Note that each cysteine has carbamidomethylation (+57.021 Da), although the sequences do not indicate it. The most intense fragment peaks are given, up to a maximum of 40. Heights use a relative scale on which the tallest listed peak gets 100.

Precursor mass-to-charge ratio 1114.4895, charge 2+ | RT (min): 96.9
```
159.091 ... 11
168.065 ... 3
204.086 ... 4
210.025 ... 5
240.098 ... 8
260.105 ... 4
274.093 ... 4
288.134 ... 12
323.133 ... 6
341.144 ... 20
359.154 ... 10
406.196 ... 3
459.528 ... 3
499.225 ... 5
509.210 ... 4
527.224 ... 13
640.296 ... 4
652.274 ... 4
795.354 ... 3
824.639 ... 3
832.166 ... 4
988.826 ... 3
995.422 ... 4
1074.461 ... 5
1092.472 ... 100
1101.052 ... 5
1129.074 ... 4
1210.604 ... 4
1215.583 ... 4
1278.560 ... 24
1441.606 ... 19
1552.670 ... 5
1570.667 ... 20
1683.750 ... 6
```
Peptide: EQTWIEYWPSQQECTSR
Est. probability: 99%
Molecular formula: C97H138N26O33S
Calculated monoisotopic mass: 2226.9640 Da
Explained intensity: 79%
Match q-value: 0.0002
Assignments:
159.091  immonium W
240.098  b2-18
288.134  int. TW
341.144  b3-18
359.154  b3
406.196  int. IEY
527.224  b4-18
652.274  y5
995.422  y8
1074.461  y9-18
1092.472  y9
1278.560  y10
1441.606  y11
1552.670  y12-18
1570.667  y12
1683.750  y13

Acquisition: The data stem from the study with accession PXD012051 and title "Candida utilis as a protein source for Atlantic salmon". The sample originates from Salmo salar. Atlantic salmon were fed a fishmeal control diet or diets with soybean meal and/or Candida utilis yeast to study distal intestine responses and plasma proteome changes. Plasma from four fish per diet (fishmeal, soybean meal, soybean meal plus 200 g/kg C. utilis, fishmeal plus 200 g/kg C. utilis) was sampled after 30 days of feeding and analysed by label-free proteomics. Conditions of this sample: material: blood plasma. The proteins underwent trypsin digestion. Instrument = Q Exactive.